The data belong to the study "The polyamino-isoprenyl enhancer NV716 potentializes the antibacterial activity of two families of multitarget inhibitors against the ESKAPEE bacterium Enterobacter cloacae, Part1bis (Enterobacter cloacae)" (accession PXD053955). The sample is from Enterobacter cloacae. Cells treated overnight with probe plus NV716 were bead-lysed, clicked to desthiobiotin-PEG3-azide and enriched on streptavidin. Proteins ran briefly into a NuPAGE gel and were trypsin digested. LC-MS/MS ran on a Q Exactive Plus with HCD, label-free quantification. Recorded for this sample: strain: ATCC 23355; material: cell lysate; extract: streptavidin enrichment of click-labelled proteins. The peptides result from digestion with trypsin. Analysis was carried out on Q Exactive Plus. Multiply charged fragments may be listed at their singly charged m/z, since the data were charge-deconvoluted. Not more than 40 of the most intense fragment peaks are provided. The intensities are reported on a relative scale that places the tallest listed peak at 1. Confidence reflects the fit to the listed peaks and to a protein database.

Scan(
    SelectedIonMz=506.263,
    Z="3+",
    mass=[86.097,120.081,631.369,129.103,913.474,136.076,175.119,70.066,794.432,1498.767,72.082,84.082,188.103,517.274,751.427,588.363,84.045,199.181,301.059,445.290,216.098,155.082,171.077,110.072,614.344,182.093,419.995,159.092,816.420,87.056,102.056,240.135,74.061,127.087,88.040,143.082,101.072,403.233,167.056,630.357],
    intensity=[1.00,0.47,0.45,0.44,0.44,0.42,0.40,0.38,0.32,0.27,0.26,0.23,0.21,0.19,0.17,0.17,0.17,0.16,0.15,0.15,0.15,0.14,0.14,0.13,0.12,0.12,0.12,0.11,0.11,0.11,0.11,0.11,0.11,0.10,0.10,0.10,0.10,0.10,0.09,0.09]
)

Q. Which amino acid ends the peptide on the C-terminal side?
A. That is arginine (R).

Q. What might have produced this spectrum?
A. {"QAFEKPGELNIDR": "confident"}

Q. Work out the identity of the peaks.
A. y1 +R 175.119, y3 +ID 403.233, y4 +N 517.274, y5 +L 630.357, y7 +GE 816.420, y8 +P 913.474, b2-H2O 182.093, a1 101.072, imm P 70.066, imm E-H2O 84.045, imm K-NH3 84.082, imm L/I 86.097, imm N 87.056, imm D 88.040, imm E 102.056, imm F 120.081

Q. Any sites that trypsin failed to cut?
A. None.

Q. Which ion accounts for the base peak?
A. m/z 86.097: imm L/I, the immonium ion of leucine or isoleucine.

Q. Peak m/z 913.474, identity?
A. The annotation at m/z 913.474 is y8, which stands for the last 8 residues (PGELNIDR), charge 1+.

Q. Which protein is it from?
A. DNA topoisomerase 1 (topA, A0ABD0BXG8), residues 149 to 161.